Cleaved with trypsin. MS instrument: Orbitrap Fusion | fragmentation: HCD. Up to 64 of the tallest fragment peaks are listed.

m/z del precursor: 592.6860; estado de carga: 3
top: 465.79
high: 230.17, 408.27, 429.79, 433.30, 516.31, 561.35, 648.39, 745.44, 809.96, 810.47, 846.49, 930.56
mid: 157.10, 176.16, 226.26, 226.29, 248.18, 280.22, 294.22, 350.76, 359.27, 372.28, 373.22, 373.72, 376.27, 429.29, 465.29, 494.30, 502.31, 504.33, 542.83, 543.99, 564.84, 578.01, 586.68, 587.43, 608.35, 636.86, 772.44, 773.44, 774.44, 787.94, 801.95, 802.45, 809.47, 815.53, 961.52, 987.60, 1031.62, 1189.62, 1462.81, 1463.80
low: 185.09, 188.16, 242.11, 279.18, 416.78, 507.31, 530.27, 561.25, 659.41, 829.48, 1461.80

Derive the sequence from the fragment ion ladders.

A neutral mass of 1775.036 Da follows from the precursor at m/z 592.6860 with charge 3+.

y ions, from the C-terminus, starting at water plus a proton (19.018):
y1 376.27: +357.25 = K(+229.16)
y2 433.30: +57.03 = G
y3 504.33: +71.03 = A
y4 561.35: +57.02 = G
y5 648.39: +87.04 = S
y6 745.44: +97.05 = P
y7 846.49: +101.05 = T
y8 961.52: +115.03 = D
y10 1189.62: +228.10 = a gap that fits D + L/I, or E + V, or M + P, or N + N (order open)
From: last y ion; to: whole peptide (MH+); difference: 586.42 = K(+229.16) with the terminal +229.16

The b ladder begins at 1.007 (a proton) and is read from the N-terminus:
b1 587.43: +586.42 = K(+229.16) with the terminal +229.16
b3 815.53: +228.10 = a gap that fits D + L/I, or E + V, or M + P, or N + N (order open)
b4 930.56: +115.03 = D
b5 1031.62: +101.06 = T

So far the sequence reads (+229.16)-K(+229.16)[228.10 Da]DTPSGAGK(+229.16), with masses in place of the unread parts.

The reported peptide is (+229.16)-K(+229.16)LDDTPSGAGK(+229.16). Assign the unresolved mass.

LD accounts for the 228.10 gap (calc. 228.111).
The whole peptide comes to 1775.040 Da, against 1775.036 measured.

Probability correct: 99%
Assigned peaks: 465.79 b4++ | 230.17 cleaved tag | 745.44 y6 | 408.27 b3++ | 648.39 y5 | 561.35 y4 | 930.56 b4 | 846.49 y7 | 433.30 y2 | 516.31 b5++ | 1031.62 b5 | 376.27 y1 | 504.33 y3 | 373.22 y6++ | 587.43 b1 | 961.52 y8 | 636.86 b8++ | 1189.62 y10 | 350.76 b2++ | 815.53 b3 | 608.35 b7++ | 294.22 b1++ | 586.68 precursor-H2O+++ | 157.10 int PS-CO | 564.84 b6++ | 242.11 int PSG | 507.31 b5-H2O++ | 185.09 int PS